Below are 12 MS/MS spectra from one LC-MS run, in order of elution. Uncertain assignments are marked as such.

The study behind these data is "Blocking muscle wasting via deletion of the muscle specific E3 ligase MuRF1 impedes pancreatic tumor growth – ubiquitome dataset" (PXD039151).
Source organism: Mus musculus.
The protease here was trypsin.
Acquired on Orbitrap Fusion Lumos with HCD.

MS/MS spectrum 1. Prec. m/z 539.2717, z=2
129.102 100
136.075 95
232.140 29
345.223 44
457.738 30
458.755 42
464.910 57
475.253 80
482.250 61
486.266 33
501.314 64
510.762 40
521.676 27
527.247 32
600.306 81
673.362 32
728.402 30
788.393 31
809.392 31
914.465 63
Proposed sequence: KGSETLGDGGR with an M+1 precursor 0.60
Assignments: 673.362 = b7; 788.393 = b8; 232.140 = y2

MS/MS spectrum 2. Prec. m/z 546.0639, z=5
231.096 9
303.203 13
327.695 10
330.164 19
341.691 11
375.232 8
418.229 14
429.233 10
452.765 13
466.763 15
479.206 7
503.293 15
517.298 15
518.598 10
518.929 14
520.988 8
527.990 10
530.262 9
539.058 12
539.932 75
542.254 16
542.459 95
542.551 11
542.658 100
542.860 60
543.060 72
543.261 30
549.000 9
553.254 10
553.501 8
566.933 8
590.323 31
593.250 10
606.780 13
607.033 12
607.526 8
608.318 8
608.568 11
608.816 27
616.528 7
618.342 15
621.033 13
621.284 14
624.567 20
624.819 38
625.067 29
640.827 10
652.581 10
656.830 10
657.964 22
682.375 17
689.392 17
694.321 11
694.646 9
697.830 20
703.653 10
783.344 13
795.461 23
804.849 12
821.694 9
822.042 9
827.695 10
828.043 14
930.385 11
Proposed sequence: LRQFHLHWGSSD[Dehydrated]DHGSEHTVDGVK 0.10 or LRQFHLHWGSSDD[Dehydrated]HGSEHTVDGVK 0.10 or LRQFHLHWGSS[Dehydrated]DDHGSEHTVDGVK 0.05 or LRQFHLHWGS[Dehydrated]SDDHGSEHTVDGVK 0.05
Too few site-determining ions to place the modification firmly.
Assignments, taking the likeliest candidate: 542.658 = p-NH3^5+; 542.459 = p-H2O^5+; 543.060 = p-NH3^5+ 2nd isotope; 542.860 = p-NH3^5+ isotope; 543.261 = p-NH3^5+ 3rd isotope; 795.461 = b6; 657.964 = b17^3+; 682.375 = b5; 618.342 = y6; 466.763 = b7^2+; 517.298 = y5; 418.229 = y4; 303.203 = y3; 804.849 = y16^2+; 341.691 = b5^2+; 703.653 = b18^3+; 827.695 = b22^3+; 566.933 = b14^3+

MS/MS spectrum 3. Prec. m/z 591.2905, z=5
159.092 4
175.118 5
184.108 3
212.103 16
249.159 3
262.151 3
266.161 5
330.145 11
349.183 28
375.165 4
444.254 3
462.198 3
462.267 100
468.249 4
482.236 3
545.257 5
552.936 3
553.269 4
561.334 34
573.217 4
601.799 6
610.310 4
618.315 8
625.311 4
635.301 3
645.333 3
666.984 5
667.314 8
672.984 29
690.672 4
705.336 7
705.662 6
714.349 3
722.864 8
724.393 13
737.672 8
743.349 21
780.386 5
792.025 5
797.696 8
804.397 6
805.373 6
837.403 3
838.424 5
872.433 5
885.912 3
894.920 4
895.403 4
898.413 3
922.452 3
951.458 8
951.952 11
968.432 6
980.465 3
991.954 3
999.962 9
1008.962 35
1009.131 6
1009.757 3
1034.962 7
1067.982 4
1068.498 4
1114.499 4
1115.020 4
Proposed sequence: HKTDLNHENLK[GG]GGDDLDPNYVLSSR with an M+1 precursor 0.98
Calculated monoisotopic mass: 2950.4169 Da
Assignments: 462.267 = y4; 1008.962 = b17^2+; 561.334 = y5; 672.984 = b17^3+; 349.183 = y3; 743.349 = b19^3+; 212.103 = PN internal; 724.393 = y6; 951.952 = b16^2+ isotope; 999.962 = b17-H2O^2+; 797.696 = b20^3+; 951.458 = b16^2+; 722.864 = b11^2+; 705.336 = b18^3+; 601.799 = b10^2+; 545.257 = b9^2+; 175.118 = y1; 266.161 = b2; 375.165 = PNY internal; 468.249 = y8^2+; 894.920 = b15^2+; 262.151 = y2; 837.403 = b14^2+; 444.254 = y4-H2O; 482.236 = b4; 980.465 = y17-NH3^2+; 714.349 = b11-NH3^2+; 184.108 = b3^2+; 885.912 = b15-H2O^2+

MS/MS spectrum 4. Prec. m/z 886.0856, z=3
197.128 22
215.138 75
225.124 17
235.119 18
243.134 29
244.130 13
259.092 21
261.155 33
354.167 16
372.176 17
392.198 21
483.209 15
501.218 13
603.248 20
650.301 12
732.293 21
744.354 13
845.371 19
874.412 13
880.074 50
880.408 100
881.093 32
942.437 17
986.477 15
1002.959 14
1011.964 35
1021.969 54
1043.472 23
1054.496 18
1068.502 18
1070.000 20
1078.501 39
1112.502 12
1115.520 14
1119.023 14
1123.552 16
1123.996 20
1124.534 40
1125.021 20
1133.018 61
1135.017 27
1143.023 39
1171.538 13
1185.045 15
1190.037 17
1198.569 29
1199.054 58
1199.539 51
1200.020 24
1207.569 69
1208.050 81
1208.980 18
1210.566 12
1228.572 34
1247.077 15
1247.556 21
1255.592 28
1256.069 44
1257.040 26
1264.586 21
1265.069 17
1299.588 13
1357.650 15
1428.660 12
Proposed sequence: no confident match

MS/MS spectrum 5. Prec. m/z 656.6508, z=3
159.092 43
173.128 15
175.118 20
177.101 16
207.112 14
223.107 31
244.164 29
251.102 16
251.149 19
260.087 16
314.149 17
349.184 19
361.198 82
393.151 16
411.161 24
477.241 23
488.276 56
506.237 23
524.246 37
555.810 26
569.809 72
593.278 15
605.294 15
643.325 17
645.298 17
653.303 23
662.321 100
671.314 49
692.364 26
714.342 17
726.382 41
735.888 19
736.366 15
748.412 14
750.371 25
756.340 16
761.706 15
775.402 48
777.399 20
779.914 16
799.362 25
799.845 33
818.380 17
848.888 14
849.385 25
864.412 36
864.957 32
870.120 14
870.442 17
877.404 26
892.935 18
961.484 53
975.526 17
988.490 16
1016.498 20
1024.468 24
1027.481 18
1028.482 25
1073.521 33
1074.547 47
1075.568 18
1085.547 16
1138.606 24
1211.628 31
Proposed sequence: GFAVM[Oxidation]ALAYYNYDDLPK with an M+1 precursor 0.65
Assignments: 864.412 = y7; 244.164 = y2; 1028.482 = y8 isotope; 750.371 = y6; 777.399 = b8; 1027.481 = y8; 714.342 = y12-H2O^2+; 177.101 = a2; 593.278 = b6

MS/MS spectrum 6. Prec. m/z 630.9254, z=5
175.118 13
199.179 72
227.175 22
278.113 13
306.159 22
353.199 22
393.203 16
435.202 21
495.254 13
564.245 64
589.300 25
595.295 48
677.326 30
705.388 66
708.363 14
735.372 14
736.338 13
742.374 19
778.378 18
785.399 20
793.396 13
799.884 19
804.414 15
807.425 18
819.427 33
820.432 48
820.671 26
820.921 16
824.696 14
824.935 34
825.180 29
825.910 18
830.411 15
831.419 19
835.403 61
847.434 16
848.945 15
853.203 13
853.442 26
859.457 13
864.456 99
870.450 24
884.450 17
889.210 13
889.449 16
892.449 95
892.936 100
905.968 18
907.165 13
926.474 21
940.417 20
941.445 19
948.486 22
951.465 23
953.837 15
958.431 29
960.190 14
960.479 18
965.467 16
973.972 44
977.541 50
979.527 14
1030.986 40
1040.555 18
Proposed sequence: GKAEAHFSLVHYAGTVDYNIIGW[Trp->Kynurenin]LDKNK 0.30
Assignments: 864.456 = y7; 892.449 = b17^2+; 977.541 = y8; 595.295 = b17^3+; 973.972 = b18^2+; 1030.986 = b19^2+; 589.300 = b11^2+; 870.450 = y15^2+; 785.399 = b15^2+; 825.910 = b16-H2O^2+; 807.425 = y6; 905.968 = y16^2+; 1040.555 = b10; 393.203 = b11^3+; 847.434 = y7-NH3; 965.467 = b18-NH3^2+

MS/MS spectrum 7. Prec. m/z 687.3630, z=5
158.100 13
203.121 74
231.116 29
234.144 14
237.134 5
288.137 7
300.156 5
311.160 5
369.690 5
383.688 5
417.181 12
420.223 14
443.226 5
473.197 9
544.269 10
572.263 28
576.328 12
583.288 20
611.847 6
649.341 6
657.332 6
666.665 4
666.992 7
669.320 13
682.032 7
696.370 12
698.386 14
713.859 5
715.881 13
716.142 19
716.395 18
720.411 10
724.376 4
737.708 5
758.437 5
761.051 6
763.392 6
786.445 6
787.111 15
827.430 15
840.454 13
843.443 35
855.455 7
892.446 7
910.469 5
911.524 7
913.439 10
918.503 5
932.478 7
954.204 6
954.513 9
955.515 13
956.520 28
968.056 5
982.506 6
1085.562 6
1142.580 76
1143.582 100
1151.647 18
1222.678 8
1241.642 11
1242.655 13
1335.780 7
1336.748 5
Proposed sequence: MGFHVPPFC[Carbamidomethyl]SISHLHLHVIAPVKEFGFLSK with an M+1 precursor 0.99
Calculated monoisotopic mass: 3430.7835 Da
Assignments: 956.520 = y8 isotope; 572.263 = b5; 583.288 = b15^3+; 1151.647 = y10; 787.111 = y21^3+; 827.430 = y7; 234.144 = y2; 698.386 = y6; 840.454 = y22^3+; 955.515 = y8; 669.320 = b6; 576.328 = y10^2+; 544.269 = a5; 913.439 = b8; 720.411 = y19^3+; 473.197 = b4; 1222.678 = y11; 1335.780 = y12; 911.524 = y16^2+; 761.051 = b20^3+; 786.445 = y14^2+; 611.847 = y11^2+; 383.688 = b7^2+; 968.056 = y17^2+; 666.665 = b17^3+

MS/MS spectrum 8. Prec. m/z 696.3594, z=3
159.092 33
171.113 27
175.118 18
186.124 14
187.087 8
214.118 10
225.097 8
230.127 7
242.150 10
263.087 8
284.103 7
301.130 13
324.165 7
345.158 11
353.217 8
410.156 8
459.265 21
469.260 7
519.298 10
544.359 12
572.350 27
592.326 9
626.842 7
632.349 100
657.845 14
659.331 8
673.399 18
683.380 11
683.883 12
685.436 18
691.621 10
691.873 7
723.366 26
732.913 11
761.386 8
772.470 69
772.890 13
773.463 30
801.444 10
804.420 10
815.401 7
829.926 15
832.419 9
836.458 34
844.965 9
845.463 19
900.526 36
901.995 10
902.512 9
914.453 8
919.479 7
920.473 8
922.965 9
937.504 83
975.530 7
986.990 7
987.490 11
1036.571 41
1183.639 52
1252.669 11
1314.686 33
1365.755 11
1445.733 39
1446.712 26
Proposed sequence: LGAWNVMMFVTYEQLKR with an M+1 precursor 0.99
Calculated monoisotopic mass: 2085.0540 Da
Assignments: 937.504 = y7; 1183.639 = y9; 1036.571 = y8; 1445.733 = y11; 836.458 = y6; 1314.686 = y10; 159.092 = immonium W; 171.113 = b2; 723.366 = y11^2+; 175.118 = y1; 673.399 = y5; 829.926 = y13^2+; 186.124 = NV-CO internal; 657.845 = y10^2+; 301.130 = WN internal; 772.890 = y12^2+; 544.359 = y4; 987.490 = y16^2+ isotope; 345.158 = NVM internal; 214.118 = NV internal; 242.150 = b3; 592.326 = y9^2+; 922.965 = y14^2+; 914.453 = y14-NH3^2+; 410.156 = MMF internal; 263.087 = MM internal; 920.473 = y7-NH3; 469.260 = y7^2+; 986.990 = y16^2+

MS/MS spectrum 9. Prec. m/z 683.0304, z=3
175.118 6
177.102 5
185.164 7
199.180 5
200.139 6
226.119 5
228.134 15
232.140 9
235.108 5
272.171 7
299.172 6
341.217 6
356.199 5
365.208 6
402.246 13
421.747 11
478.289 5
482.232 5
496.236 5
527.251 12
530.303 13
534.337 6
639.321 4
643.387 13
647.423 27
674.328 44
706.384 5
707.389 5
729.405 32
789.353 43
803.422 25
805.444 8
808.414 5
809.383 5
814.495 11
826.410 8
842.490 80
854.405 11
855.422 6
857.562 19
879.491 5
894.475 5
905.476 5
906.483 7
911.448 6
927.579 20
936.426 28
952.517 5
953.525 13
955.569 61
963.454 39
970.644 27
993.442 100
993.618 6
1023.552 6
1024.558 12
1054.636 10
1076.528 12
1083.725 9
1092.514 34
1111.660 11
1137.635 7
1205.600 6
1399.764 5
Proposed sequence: RPFGISALIVGFDFD[Dehydrated]GTPR 0.50 or RPFGISALIVGFDFDGT[Dehydrated]PR 0.35
Too few site-determining ions to place the modification firmly.
Assignments, taking the likeliest candidate: 993.442 = y9; 842.490 = b8; 955.569 = b9; 674.328 = y6; 789.353 = y7; 1092.514 = y10; 729.405 = b7; 936.426 = y8; 927.579 = a9; 527.251 = y5; 1111.660 = b11; 814.495 = a8; 421.747 = b8^2+; 1054.636 = b10; 272.171 = y2; 365.208 = b7^2+; 1205.600 = y11; 175.118 = y1; 478.289 = b9^2+; 356.199 = y3-NH3

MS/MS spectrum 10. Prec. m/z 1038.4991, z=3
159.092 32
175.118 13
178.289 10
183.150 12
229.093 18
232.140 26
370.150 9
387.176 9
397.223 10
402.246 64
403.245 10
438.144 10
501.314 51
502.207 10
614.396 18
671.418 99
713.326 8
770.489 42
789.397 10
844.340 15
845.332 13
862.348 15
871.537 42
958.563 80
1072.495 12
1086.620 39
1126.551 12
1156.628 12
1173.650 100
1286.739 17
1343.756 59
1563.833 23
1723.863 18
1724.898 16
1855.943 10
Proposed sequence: NGGWSSWSPLWMC[Carbamidomethyl]GYGLSQSTVGIVGLGR with an M+1 precursor 0.99
Calculated monoisotopic mass: 3111.4695 Da
Assignments: 1173.650 = y12; 671.418 = y7; 958.563 = y10; 402.246 = y4; 1343.756 = y14; 501.314 = y5; 871.537 = y9; 770.489 = y8; 1086.620 = y11; 159.092 = immonium W; 232.140 = y2; 1563.833 = y16; 614.396 = y6; 229.093 = b3; 1723.863 = y17; 1286.739 = y13; 844.340 = b8-H2O; 862.348 = b8; 175.118 = y1; 845.332 = b8-NH3; 1156.628 = y12-NH3; 1072.495 = b10; 502.207 = b5; 438.144 = C[Carbamidomethyl]GYG internal; 397.223 = PLW internal

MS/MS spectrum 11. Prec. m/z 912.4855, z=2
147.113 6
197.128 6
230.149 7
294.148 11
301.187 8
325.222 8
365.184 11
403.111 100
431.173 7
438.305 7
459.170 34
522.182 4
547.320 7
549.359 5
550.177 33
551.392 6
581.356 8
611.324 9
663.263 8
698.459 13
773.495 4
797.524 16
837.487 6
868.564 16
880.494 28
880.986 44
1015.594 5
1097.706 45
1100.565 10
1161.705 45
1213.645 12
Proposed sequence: C[Pyro-carbamidomethyl]VC[Carbamidomethyl]FLPVKLIFVAM[Oxidation]K 0.75
Assignments: 403.111 = b3; 1161.705 = y10; 1097.706 = y10-CH4SO; 550.177 = b4; 698.459 = PVKLIF internal; 1213.645 = b10; 365.184 = y3; 294.148 = y2; 1100.565 = b9; 611.324 = y5; 325.222 = PVK internal; 663.263 = b5; 301.187 = y3-CH4SO; 581.356 = y10^2+; 230.149 = y2-CH4SO; 547.320 = y5-CH4SO; 438.305 = LPVK internal; 197.128 = PV internal; 837.487 = y7; 147.113 = y1; 551.392 = PVKLI internal; 549.359 = y10-CH4SO^2+; 773.495 = y7-CH4SO; 522.182 = a4

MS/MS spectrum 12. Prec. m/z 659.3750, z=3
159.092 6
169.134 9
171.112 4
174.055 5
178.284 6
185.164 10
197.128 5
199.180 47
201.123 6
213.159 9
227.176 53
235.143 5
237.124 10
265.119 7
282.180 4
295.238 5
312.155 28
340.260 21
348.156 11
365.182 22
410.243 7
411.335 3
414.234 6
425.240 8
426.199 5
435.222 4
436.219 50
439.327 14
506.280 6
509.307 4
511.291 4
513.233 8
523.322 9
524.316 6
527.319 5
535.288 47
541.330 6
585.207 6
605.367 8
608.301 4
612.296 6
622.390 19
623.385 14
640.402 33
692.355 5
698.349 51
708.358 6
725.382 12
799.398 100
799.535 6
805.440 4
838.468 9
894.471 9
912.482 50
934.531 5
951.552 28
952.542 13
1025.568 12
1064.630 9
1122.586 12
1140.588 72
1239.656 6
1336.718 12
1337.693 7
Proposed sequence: LLIVSNPVDILTYVAW[Dioxidation]K 0.90
Calculated monoisotopic mass: 1975.1030 Da
Mass error: +0.1 ppm
Assignments: 799.398 = y6; 1140.588 = y9; 227.176 = b2; 698.349 = y5; 912.482 = y7; 436.219 = y3; 535.288 = y4; 199.180 = a2; 640.402 = b6; 312.155 = PVD internal; 951.552 = b9; 365.182 = y2; 340.260 = b3; 622.390 = b6-H2O; 439.327 = b4; 1122.586 = y9-H2O; 1025.568 = y8; 1336.718 = y11; 348.156 = y2-NH3; 237.124 = TY-CO internal; 185.164 = IV-CO internal; 213.159 = IV internal; 894.471 = y7-H2O; 169.134 = PV-CO internal; 1064.630 = b10; 425.240 = PVDI internal; 265.119 = TY internal; 414.234 = IVSN internal; 159.092 = immonium W; 1239.656 = y10; 197.128 = PV internal; 426.199 = NPVD internal; 934.531 = b9-NH3; 435.222 = TYVA internal; 171.112 = VA internal; 411.335 = a4